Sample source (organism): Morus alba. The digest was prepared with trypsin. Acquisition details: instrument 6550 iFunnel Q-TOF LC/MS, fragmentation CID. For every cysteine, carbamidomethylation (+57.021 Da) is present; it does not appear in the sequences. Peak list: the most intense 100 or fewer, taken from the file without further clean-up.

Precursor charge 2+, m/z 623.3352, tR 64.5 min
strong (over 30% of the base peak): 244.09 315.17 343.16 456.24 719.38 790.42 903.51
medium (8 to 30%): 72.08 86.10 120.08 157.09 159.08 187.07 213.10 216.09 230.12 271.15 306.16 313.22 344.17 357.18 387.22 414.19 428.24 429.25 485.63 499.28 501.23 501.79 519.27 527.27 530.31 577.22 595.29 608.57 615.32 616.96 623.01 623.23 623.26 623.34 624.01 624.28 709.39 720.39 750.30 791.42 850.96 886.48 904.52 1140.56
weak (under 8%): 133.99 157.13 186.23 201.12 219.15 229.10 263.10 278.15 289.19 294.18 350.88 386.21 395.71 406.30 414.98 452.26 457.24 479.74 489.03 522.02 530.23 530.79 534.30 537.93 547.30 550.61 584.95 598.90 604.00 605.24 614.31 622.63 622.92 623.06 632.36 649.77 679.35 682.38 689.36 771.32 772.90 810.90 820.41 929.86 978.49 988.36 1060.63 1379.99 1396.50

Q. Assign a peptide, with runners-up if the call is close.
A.
  DAGVIASLNVMR	99%

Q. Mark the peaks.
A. y2 = 306.16; y4 = 519.27; y5 = 632.36; y6 = 719.38; y7 = 790.42; y7^2+ = 395.71; y8 = 903.51; y8^2+ = 452.26; y9^2+ = 501.79; y10^2+ = 530.31; b2 = 187.07; b3 = 244.09; b4 = 343.16; b5 = 456.24; b6 = 527.27; b7 = 614.31; y5-NH3 = 615.32; y8-NH3 = 886.48; b8-H2O = 709.39; a2 = 159.08; a3 = 216.09; a4 = 315.17; a6 = 499.28; SL internal = 201.12; immonium V = 72.08; immonium L/I = 86.10; b4 iso1 = 344.17; y6 iso1 = 720.39; y7 iso1 = 791.42; y8 iso1 = 904.52

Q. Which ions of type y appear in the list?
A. y2, y4, y5, y6, y7, y8, y9 and y10.

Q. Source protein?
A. Heat shock cognate 70 kDa protein (L484_025201, W9RUB0, Morus notabilis), residues 164 to 175.